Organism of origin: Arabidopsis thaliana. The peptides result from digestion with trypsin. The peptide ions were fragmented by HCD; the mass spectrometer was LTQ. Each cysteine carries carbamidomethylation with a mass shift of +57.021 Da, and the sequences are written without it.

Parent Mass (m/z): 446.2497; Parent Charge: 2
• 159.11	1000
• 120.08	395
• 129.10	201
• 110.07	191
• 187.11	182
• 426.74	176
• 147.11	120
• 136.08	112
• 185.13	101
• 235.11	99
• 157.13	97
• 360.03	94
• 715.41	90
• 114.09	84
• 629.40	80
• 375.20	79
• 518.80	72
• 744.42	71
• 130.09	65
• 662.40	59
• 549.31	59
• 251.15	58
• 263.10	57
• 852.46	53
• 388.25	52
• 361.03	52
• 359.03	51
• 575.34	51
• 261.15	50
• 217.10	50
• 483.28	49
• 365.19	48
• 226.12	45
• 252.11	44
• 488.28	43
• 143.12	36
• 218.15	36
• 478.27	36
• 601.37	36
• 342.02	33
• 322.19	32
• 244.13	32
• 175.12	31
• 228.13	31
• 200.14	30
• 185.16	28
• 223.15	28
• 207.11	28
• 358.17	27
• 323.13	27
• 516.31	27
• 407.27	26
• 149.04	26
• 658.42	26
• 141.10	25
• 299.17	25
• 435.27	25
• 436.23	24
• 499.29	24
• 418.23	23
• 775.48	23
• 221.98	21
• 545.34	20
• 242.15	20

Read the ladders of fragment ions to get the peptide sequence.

The precursor at m/z 446.2497 with charge 2+ has a neutral mass of 890.485 Da.

Beginning at water plus a proton (19.018), read the y ions from the C-terminus:
y1 147.11: +128.09 = K
y2 218.15: +71.04 = A
y4 388.25: +170.10 = a gap that fits A + V, or G + L/I (order open)
y5 516.31: +128.06 = Q
y6 629.40: +113.09 = L/I
y7 744.42: +115.02 = D
Going from the last y ion to the whole peptide (MH+): 147.07 = F

Partial sequence: FDLQ[gap 170.10]AK. I and L are not distinguished.

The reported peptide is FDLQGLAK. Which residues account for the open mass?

170.10 = GL (calculated 170.106)
Peptide mass: 890.486 Da (calculated).

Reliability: 0.99
Identified fragments: 120.08 F immonium | 129.10 y_1-H2O | 130.09 y_1-NH3 | 147.11 y_1 | 200.14 y_2-H2O | 218.15 y_2 | 235.11 a_2 | 242.15 int GLA | 263.10 b_2 | 299.17 int LQG | 358.17 b_3-H2O | 388.25 y_4 | 499.29 y_5-NH3 | 516.31 y_5 | 629.40 y_6 | 744.42 y_7
Likely also present: SVIALHNLINNK [z=3] - 187.11 b_2 | 261.15 y_2 | 375.20 y_3 | 488.28 y_4 | 601.37 y_5 | 715.41 y_6